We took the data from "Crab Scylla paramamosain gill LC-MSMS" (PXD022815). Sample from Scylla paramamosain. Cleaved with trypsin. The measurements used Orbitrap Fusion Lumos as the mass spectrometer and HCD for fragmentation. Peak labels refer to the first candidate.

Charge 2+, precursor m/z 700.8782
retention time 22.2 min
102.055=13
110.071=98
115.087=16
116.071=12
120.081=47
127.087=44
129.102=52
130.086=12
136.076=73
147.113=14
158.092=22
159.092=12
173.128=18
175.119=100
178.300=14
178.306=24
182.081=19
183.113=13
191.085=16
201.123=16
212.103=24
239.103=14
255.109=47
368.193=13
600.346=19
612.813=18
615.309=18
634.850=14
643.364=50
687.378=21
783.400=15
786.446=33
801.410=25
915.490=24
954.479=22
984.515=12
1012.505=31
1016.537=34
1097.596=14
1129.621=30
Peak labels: 175.119 -> y1 +R | 600.346 -> y5 | 687.378 -> y6 +S | 786.446 -> y7 +V | 915.490 -> y8 +E | 1016.537 -> y9 +T | 1129.621 -> y10 +L | 643.364 -> y11++ +R | 615.309 -> b5 | 801.410 -> b7 +VS | 1012.505 -> b9 +PN | 158.092 -> y1-NH3 | 634.850 -> y11-NH3++ | 255.109 -> b2-NH3 | 368.193 -> b3-NH3 | 783.400 -> b7-H2O | 984.515 -> a9 | 212.103 -> internal PN | 102.055 -> imm(E)
Interpretation: DRLTEVSPNLTR, probability 99%
Chemical formula: C58H101N19O21
Calculated mass: 1399.7419 Da
Intensity explained: 49%
Bonds covered: 9 of 11
Protein match: NADH-ubiquinone oxidoreductase 75 kDa subunit, mitochondrial (O3P69_002825, A0AAW0UQ39)
Position in protein: 636-647
Neutral mass: 1399.742 Da
Order not fixed by the main ion series: P8-N9, L10-T11